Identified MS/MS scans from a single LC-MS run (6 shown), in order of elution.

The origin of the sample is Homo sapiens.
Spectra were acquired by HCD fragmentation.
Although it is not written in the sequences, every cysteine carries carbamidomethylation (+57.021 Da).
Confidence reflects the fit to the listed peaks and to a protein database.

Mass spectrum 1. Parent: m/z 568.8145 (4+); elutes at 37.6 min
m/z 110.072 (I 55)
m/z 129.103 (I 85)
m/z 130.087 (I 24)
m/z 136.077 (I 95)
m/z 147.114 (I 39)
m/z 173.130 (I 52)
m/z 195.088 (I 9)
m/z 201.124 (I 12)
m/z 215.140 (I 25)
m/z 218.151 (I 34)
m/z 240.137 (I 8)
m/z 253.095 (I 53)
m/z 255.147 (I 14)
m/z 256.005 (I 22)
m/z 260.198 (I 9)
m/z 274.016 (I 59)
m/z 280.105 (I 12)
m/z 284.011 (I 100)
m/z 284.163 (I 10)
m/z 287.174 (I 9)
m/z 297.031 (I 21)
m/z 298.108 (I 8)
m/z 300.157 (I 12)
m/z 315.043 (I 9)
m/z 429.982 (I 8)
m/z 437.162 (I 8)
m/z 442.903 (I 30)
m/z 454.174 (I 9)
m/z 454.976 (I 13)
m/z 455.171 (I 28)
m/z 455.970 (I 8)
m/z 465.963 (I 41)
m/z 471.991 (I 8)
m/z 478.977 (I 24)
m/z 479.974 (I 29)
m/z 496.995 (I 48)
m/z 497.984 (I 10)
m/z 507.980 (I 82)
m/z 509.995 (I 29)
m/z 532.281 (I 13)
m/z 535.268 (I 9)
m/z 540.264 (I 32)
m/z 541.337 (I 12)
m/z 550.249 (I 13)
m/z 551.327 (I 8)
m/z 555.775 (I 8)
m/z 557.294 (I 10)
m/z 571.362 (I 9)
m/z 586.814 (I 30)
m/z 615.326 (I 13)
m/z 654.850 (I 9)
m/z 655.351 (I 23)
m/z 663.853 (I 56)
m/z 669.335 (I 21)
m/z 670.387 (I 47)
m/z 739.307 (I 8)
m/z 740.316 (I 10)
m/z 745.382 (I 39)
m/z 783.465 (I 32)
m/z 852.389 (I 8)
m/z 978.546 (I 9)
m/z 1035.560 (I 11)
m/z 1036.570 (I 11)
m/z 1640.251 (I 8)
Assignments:
| m/z | ion |
|---|---|
| 136.077 | immonium Y |
| 129.103 | y(1)-H2O |
| 663.853 | y(13) 2+ |
| 110.072 | immonium H |
| 745.382 | y(14) 2+ |
| 147.114 | y(1) |
| 218.151 | y(2) |
| 442.903 | y(13) 3+ |
| 586.814 | y(11) 2+ |
| 130.087 | y(1)-NH3 |
| 655.351 | y(13)-H2O 2+ isotope |
| 669.335 | y(6) |
| 615.326 | y(12) 2+ |
| 532.281 | y(5) |
| 300.157 | int ADI |
| 201.124 | y(2)-NH3 |
| 1036.570 | y(10) isotope |
| 1035.560 | y(10) |
| 978.546 | y(9) |
| 654.850 | y(13)-H2O 2+ |
Candidates, best first:
1. KIKADIIYPGHGPVIHNAEAK as its M+1 isotope (prob. 90%)
Formula: C104H167N29O28
Explained intensity: 39%
Bonds covered: 10 of 20
Species: Homo sapiens

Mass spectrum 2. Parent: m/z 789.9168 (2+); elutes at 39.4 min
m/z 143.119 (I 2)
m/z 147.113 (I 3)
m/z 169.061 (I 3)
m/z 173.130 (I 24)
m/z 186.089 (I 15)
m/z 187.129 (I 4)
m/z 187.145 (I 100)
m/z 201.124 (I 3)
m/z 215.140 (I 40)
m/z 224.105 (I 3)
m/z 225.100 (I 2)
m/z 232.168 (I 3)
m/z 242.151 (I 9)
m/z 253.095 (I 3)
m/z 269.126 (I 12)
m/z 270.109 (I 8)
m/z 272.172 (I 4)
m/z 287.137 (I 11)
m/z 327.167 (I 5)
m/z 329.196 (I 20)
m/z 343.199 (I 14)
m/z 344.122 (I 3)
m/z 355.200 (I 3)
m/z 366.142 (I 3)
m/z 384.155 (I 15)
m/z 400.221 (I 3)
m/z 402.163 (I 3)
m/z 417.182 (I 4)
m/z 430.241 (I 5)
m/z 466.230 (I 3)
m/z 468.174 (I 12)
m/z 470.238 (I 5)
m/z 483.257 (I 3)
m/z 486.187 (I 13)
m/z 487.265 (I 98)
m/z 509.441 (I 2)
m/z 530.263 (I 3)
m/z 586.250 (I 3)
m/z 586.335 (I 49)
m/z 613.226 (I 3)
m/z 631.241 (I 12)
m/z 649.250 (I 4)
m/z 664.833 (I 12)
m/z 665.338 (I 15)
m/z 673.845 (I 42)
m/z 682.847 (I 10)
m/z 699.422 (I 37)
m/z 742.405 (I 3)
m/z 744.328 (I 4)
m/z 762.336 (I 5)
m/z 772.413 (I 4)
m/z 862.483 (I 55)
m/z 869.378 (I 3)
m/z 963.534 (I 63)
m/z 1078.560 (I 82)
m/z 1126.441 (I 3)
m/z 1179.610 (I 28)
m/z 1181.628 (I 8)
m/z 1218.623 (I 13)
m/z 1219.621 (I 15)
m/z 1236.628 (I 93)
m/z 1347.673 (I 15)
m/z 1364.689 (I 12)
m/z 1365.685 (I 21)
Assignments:
| m/z | ion |
|---|---|
| 187.145 | a(2) |
| 487.265 | y(5) |
| 1236.628 | y(12) |
| 1078.560 | y(10) |
| 963.534 | y(9) |
| 862.483 | y(8) |
| 586.335 | y(6) |
| 673.845 | y(13)-H2O 2+ |
| 215.140 | b(2) |
| 699.422 | y(7) |
| 1179.610 | y(11) |
| 329.196 | y(3) |
| 1219.621 | y(12)-H2O isotope |
| 186.089 | int QG |
| 1347.673 | y(13)-NH3 |
| 343.199 | b(3) |
| 1218.623 | y(12)-H2O |
| 269.126 | int QGT-H2O |
| 1364.689 | y(13) |
| 287.137 | int QGT |
| 682.847 | y(13) 2+ |
| 242.151 | int LQ |
| 470.238 | y(5)-NH3 |
| 430.241 | y(4) |
| 272.172 | y(2) |
| 402.163 | int QGTN[Deamidated] |
| 400.221 | b(4) |
| 483.257 | b(5)-H2O |
Candidates, best first:
1. TLQGTN[Deamidated]TYLVGTGPR (prob. 99%)
Formula: C68H111N19O24
Mass error: +8.9 ppm
Explained intensity: 79%
Bonds covered: 12 of 14
Species: Homo sapiens

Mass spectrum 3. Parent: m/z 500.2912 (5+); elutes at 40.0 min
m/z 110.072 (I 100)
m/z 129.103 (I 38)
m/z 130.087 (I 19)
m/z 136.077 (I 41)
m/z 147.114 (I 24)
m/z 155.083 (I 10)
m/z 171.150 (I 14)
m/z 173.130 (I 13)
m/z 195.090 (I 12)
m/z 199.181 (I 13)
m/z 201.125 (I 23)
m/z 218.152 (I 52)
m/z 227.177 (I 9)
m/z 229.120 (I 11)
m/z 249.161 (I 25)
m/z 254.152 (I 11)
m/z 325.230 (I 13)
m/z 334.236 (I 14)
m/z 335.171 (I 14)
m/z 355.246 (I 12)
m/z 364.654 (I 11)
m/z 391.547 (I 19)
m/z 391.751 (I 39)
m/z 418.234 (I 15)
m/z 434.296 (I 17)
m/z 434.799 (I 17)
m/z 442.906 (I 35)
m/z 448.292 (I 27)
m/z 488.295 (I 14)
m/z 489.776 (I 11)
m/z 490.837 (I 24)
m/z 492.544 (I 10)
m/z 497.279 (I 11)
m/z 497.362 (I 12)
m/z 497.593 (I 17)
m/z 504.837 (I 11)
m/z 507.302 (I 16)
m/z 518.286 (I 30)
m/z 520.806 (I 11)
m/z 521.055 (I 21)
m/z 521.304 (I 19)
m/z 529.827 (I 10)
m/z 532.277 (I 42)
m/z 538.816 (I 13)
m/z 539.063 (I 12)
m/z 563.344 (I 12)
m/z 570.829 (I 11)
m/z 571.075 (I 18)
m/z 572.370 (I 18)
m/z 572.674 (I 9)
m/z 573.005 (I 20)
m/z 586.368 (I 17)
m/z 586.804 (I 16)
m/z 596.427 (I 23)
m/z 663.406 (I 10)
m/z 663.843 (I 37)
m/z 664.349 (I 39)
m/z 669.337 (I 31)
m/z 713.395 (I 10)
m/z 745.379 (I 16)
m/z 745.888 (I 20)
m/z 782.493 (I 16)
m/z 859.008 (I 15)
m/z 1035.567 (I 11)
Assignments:
| m/z | ion |
|---|---|
| 110.072 | immonium H |
| 218.152 | y(2) |
| 532.277 | y(5) |
| 136.077 | immonium Y |
| 664.349 | y(13) 2+ isotope |
| 129.103 | y(1)-H2O |
| 663.843 | y(13) 2+ |
| 442.906 | y(13) 3+ |
| 669.337 | y(6) |
| 518.286 | y(10) 2+ |
| 147.114 | y(1) |
| 201.125 | y(2)-NH3 |
| 130.087 | y(1)-NH3 |
| 391.547 | y(11) 3+ |
| 745.379 | y(14) 2+ |
| 507.302 | b(14) 3+ |
| 418.234 | y(4) |
| 335.171 | y(6) 2+ |
| 488.295 | b(13) 3+ |
| 199.181 | a(2) |
| 195.090 | int GH |
| 229.120 | int DI |
| 489.776 | y(9) 2+ |
| 1035.567 | y(10) |
| 254.152 | int GPV |
| 155.083 | int PG |
| 227.177 | b(2) |
| 572.674 | b(16) 3+ |
Candidates, best first:
1. LLKIKADIIYPGHGPVIHNAEAK (prob. 90%)
Formula: C116H189N31O30
Mass error: -0.8 ppm
Explained intensity: 55%
Bonds covered: 12 of 22
Species: Homo sapiens

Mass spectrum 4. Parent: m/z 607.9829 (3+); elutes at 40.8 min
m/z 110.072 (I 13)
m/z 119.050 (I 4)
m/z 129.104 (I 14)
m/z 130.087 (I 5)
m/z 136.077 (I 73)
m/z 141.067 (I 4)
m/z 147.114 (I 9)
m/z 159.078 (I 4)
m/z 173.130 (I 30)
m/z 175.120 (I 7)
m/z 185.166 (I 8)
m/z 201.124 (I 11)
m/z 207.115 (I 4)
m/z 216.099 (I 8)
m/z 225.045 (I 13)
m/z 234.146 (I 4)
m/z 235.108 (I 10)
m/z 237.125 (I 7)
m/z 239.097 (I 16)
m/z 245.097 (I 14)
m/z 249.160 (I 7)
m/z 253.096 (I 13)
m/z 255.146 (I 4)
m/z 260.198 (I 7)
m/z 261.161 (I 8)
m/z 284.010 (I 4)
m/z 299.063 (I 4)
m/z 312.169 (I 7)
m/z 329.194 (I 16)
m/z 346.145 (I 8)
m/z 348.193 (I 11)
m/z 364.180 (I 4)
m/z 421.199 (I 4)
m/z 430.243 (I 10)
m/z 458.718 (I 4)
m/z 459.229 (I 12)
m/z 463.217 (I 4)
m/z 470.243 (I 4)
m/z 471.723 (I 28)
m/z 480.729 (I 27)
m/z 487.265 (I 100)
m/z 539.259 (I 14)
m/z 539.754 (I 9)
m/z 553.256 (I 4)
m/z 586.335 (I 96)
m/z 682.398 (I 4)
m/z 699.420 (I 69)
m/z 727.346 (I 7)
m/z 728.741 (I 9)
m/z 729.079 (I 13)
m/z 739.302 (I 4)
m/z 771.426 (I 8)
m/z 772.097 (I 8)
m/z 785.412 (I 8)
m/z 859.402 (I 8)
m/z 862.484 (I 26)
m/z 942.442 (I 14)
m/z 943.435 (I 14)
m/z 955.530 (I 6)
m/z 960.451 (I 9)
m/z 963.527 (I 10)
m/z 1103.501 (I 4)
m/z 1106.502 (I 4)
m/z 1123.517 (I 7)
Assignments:
| m/z | ion |
|---|---|
| 487.265 | y(5) |
| 586.335 | y(6) |
| 136.077 | immonium Y |
| 699.420 | y(7) |
| 862.484 | y(8) |
| 329.194 | y(3) |
| 942.442 | b(9)-H2O |
| 245.097 | b(2) |
| 459.229 | b(4) |
| 430.243 | y(4) |
| 963.527 | y(9) |
| 960.451 | b(9) |
| 346.145 | b(3) |
| 216.099 | int TN |
| 859.402 | b(8) |
| 312.169 | y(3)-NH3 |
| 727.346 | b(7)-H2O |
| 1123.517 | b(10) |
| 175.120 | y(1) |
| 255.146 | y(2)-NH3 |
| 470.243 | y(5)-NH3 |
| 682.398 | y(7)-NH3 |
| 159.078 | int GT |
| 207.115 | y(4)-NH3 2+ |
| 141.067 | int GT-H2O |
Candidates, best first:
1. PM[Oxidation]TLQGTNTYLVGTGPR (prob. 99%)
Formula: C78H128N22O26S
Mass error: +9.8 ppm
Explained intensity: 58%
Bonds covered: 11 of 16
Species: Homo sapiens

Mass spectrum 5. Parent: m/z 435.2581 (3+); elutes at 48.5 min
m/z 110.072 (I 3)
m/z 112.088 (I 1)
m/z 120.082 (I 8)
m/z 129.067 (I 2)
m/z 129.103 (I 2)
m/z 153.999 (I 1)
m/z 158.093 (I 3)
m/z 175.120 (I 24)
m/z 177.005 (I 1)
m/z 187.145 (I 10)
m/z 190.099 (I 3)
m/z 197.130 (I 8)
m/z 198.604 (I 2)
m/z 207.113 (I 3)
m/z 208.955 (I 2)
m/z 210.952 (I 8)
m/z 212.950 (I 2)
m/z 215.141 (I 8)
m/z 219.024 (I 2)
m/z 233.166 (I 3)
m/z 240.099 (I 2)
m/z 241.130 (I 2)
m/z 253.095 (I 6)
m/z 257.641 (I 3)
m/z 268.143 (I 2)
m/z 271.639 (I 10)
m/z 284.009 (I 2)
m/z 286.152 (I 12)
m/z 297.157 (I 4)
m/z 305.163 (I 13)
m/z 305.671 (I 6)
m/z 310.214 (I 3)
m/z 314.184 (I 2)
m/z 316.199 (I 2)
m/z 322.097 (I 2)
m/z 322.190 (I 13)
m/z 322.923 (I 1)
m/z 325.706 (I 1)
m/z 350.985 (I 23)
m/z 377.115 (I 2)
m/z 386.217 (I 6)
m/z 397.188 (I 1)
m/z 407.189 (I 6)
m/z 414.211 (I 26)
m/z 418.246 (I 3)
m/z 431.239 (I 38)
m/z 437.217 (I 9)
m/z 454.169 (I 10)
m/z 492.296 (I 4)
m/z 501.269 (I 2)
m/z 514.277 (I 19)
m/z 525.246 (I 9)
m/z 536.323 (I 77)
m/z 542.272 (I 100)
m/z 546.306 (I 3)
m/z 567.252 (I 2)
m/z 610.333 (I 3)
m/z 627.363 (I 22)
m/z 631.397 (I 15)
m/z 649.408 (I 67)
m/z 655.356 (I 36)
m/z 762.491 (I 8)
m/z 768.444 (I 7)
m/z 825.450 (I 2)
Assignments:
| m/z | ion |
|---|---|
| 542.272 | b(4) |
| 536.323 | y(4) |
| 649.408 | y(5) |
| 655.356 | b(5) |
| 414.211 | b(3) |
| 175.120 | y(1) |
| 627.363 | a(5) |
| 514.277 | a(4) |
| 631.397 | y(5)-H2O |
| 322.190 | y(2) |
| 305.163 | y(2)-NH3 |
| 286.152 | b(2) |
| 187.145 | int LT-CO |
| 271.639 | b(4) 2+ |
| 525.246 | b(4)-NH3 |
| 197.130 | int LT-H2O |
| 215.141 | int LT |
| 762.491 | y(6) |
| 120.082 | immonium F |
| 768.444 | b(6) |
| 386.217 | a(3) |
| 418.246 | y(3)-NH3 |
| 158.093 | y(1)-NH3 |
| 268.143 | b(2)-H2O |
| 316.199 | y(5)-H2O 2+ |
| 198.604 | b(3)-H2O 2+ |
| 397.188 | b(3)-NH3 |
| 112.088 | immonium R-NH3 |
Candidates, best first:
1. REQQILTLFR (prob. 99%)
Formula: C58H98N18O16
Mass error: +8.9 ppm
Explained intensity: 75%
Bonds covered: 7 of 9
Species: Homo sapiens

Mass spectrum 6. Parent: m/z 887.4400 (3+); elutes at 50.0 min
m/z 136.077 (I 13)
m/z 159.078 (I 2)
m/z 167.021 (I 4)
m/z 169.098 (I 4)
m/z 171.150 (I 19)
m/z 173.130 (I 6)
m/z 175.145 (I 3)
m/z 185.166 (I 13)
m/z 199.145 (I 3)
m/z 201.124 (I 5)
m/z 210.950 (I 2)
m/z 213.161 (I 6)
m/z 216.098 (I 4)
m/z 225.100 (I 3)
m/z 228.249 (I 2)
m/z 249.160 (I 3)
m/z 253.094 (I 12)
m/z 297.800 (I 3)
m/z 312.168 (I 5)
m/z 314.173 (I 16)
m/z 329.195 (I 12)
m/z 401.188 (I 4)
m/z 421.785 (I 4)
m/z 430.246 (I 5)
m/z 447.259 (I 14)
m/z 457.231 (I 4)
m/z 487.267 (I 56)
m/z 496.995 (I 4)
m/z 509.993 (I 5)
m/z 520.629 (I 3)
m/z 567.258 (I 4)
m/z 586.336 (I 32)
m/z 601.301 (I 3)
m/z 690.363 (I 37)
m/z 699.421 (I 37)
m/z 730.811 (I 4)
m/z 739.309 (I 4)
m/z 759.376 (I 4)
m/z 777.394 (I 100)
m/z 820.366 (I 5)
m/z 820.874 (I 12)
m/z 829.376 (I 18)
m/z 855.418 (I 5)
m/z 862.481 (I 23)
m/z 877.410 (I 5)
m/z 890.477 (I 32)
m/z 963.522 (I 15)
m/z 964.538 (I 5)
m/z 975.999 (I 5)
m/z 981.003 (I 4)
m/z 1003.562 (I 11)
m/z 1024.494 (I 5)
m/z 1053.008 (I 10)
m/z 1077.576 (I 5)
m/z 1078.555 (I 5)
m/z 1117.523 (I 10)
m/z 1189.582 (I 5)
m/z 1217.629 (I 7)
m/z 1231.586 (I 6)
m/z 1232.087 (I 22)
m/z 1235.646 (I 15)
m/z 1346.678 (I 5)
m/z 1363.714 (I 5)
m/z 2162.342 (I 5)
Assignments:
| m/z | ion |
|---|---|
| 487.267 | y(5) |
| 699.421 | y(7) |
| 586.336 | y(6) |
| 862.481 | y(8) |
| 1235.646 | y(12) |
| 963.522 | y(9) |
| 136.077 | immonium Y |
| 329.195 | y(3) |
| 1217.629 | y(12)-H2O |
| 1078.555 | b(20)-H2O 2+ |
| 312.168 | y(3)-NH3 |
| 1363.714 | y(13) |
| 430.246 | y(4) |
| 855.418 | b(8) |
| 1346.678 | y(13)-NH3 |
| 1077.576 | y(10) |
| 216.098 | int GTG |
Candidates, best first:
1. RVLGCN[Deamidated]PGPMTLQGTNTYLVGTGPR (prob. 85%)
2. other (prob. 15%)
Formula: C113H186N34O36S2
Mass error: -8.6 ppm
Explained intensity: 35%
Bonds covered: 11 of 24
Species: Homo sapiens